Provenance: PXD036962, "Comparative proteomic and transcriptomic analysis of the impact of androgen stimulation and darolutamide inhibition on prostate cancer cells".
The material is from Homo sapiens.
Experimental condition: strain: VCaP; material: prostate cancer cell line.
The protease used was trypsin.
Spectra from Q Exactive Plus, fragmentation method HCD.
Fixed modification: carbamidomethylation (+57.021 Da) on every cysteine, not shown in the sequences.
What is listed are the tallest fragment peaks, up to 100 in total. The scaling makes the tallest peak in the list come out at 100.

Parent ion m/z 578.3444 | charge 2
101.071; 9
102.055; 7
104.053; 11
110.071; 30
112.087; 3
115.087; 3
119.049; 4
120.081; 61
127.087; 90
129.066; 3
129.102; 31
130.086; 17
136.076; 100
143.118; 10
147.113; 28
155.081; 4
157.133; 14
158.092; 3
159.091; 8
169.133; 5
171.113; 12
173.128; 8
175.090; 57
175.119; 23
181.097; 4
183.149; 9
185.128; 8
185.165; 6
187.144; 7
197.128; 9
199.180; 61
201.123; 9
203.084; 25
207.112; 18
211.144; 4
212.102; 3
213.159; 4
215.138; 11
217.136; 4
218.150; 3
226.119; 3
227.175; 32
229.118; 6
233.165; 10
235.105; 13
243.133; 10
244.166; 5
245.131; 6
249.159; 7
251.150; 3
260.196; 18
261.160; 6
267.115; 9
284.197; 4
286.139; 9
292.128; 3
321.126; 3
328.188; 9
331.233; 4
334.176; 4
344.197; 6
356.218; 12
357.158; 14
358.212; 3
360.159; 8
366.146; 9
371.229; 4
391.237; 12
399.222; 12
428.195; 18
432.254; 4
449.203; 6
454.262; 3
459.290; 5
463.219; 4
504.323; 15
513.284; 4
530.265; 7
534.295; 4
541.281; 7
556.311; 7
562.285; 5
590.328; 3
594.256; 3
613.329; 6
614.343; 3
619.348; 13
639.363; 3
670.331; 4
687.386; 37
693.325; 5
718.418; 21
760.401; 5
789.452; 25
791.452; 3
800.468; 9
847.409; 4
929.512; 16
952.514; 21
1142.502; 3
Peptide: LLELPMQAIK [0.99]
PTMs: none
Mass error: +0.8 ppm
Share of listed intensity explained: 28%
Bond coverage: 8 of 9
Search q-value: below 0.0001
Protein match: Tudor domain-containing protein 1 (TDRD1, Q9BXT4)
Protein's organism: Homo sapiens
Precursor neutral mass: 1154.674 Da
Stretches of unproven order: none
Peak identities:
- imm(Q), 101.071
- imm(E), 102.055
- imm(M), 104.053
- y1-H2O, 129.102
- y1-NH3, 130.086
- y1, 147.113
- a2, 199.180
- b2, 227.175
- y2, 260.196
- y3, 331.233
- y6²⁺, 344.197
- b3, 356.218
- int. PMQ, 357.158
- int. PMQA, 428.195
- y4, 459.290
- y9-NH3²⁺, 513.284
- int. PMQAI, 541.281
- y5, 590.328
- y6, 687.386
- y7, 800.468
- y8, 929.512
Apparently also in the isolation window: AMYAVDLMLK, 2+, precursor 577.80. Ions: b2 203.084, b3 366.146, y3 391.237, y4 504.323, y5 619.348, y6 718.418, y7 789.452, y8 952.514